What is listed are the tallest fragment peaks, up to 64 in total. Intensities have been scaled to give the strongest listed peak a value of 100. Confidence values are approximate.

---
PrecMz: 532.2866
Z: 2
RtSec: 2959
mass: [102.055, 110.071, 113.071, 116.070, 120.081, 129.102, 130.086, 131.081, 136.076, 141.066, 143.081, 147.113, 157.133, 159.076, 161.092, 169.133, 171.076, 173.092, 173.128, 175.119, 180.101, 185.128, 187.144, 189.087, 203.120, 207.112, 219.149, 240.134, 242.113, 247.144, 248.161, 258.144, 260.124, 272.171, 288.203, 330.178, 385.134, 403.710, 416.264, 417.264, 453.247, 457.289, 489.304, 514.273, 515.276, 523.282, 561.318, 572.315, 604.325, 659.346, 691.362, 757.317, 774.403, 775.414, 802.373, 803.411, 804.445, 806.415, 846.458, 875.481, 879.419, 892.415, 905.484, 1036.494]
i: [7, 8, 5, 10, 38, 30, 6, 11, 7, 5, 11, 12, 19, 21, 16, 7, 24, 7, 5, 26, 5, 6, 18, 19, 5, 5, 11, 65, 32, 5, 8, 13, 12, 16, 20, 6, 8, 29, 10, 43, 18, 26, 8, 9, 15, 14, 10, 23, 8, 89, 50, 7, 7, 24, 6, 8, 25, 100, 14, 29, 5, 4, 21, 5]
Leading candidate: STAISDAGITK 98%
Calculated mass: 1062.5557 Da
Precursor mass error: +2.8 ppm
Share of listed intensity explained: 26%
Neutral mass: 1062.559 Da
Peak identities:
y1-H2O+ 129.102
y1-NH3+ 130.086
y1+ 147.113
a2+ 161.092
b2-H2O+ 171.076
b2+ 189.087
b3-H2O+ 242.113
y2+ 248.161
b3+ 260.124
y5+ 489.304
precursor-H2O++ 523.282
y6+ 604.325
y7+ 691.362
y8+ 804.445
y9+ 875.481

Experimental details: Peptides were generated by digestion with trypsin. The measurements used Orbitrap Exploris 480 as the mass spectrometer and HCD for fragmentation.